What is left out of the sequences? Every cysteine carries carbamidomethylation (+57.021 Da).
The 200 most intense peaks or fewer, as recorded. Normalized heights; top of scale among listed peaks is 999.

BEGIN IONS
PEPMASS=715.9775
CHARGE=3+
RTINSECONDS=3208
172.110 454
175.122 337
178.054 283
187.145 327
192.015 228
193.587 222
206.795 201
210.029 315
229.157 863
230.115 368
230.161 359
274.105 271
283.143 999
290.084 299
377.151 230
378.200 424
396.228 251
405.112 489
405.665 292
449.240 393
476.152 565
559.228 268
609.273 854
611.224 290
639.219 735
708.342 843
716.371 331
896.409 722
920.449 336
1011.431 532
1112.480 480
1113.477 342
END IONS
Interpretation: CEDAYPGQITDGMVCAGSSK
Match confidence: 0.99
Alternative assignments: nothing close
Calculated mass: 2144.8813 Da
Protein: Kallikrein-8 (KLK8, O60259)
Organism: Homo sapiens
Observed mass: 2144.911 Da
Order taken from the database: C1-E2, P6-I9, G12-M13, G17-K20
Fragment assignments: internal-TDG 274.105, internal-PGQ 283.143, b(2) 290.084, y(4) 378.200, internal-PGQI 396.228, b(3) 405.112, y(5) 449.240, b(4) 476.152, y(6) 609.273, a(5) 611.224, b(5) 639.219, y(7) 708.342, y(9) 896.409, y(10) 1011.431, y(11) 1112.480, y(11)+i 1113.477

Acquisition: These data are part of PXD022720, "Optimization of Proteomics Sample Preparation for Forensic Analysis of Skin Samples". Sample source (organism): Homo sapiens. Experimental condition: material: epidermal skin (pooled from donors); extract: ProteaseMAX surfactant; time: 16 h trypsin digestion; digestion temperature: 37 °C. Peptides were produced with trypsin as the protease. Spectrometer: Q Exactive.